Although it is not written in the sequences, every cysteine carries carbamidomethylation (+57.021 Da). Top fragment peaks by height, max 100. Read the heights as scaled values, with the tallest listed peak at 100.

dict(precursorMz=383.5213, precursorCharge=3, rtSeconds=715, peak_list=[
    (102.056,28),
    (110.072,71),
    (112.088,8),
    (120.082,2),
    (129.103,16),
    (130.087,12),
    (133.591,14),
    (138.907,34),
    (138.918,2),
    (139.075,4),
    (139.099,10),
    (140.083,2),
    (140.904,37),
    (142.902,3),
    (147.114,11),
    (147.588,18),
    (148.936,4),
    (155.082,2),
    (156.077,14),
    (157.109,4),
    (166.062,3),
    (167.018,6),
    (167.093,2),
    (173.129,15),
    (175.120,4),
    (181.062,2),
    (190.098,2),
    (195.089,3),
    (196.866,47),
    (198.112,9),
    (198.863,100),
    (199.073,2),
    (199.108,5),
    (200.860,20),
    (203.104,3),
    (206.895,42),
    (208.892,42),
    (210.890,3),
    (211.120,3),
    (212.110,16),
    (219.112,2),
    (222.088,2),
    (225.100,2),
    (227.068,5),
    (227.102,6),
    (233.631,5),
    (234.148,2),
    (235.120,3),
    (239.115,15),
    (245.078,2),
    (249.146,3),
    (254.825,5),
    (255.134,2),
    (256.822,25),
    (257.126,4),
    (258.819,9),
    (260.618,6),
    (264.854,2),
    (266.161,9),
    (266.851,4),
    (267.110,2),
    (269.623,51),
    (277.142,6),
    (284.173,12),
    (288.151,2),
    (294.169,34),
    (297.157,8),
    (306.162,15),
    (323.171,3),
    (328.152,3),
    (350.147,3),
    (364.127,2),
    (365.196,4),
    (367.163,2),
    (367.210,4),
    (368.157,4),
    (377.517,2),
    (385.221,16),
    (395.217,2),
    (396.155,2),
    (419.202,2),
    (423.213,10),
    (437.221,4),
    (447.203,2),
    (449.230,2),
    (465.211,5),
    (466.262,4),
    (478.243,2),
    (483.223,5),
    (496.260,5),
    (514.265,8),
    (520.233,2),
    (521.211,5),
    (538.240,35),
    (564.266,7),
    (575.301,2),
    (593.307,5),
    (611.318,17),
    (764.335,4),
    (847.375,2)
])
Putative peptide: RHEDPETHK
ID confidence: 0.99
Elemental formula: C47H73N17O17 | Monoisotopic mass: 1147.5370 Da | Mass error: +4.4 ppm | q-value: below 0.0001 | Species: Candida albicans | Observed mass: 1147.542 Da
Fragment ions:
* 147.11 = y1
* 284.17 = y2
* 385.22 = y3
* 514.27 = y4
* 611.32 = y5
* 306.16 = y5++
* 294.17 = b2
* 147.59 = b2++
* 423.21 = b3
* 212.11 = b3++
* 538.24 = b4
* 269.62 = b4++
* 764.34 = b6
* 129.10 = y1-H2O
* 130.09 = y1-NH3
* 266.16 = y2-H2O
* 367.21 = y3-H2O
* 593.31 = y5-H2O
* 297.16 = y5-H2O++
* 277.14 = b2-NH3
* 139.08 = b2-NH3++
* 203.10 = b3-H2O++
* 520.23 = b4-H2O
* 521.21 = b4-NH3
* 260.62 = b4-H2O++
* 847.38 = b7-H2O
* 395.22 = a3
* 377.52 = precursor-H2O+++
* 328.15 = int(PET)
* 350.15 = int(ETH-H2O)
* 368.16 = int(ETH)
* 465.21 = int(PETH)
* 102.06 = immonium E
* 110.07 = immonium H
* 112.09 = immonium R-NH3

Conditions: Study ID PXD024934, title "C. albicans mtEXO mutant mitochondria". Sample source (organism): Candida albicans. Protease used: trypsin. The peptide ions were fragmented by HCD; the mass spectrometer was LTQ Orbitrap Elite.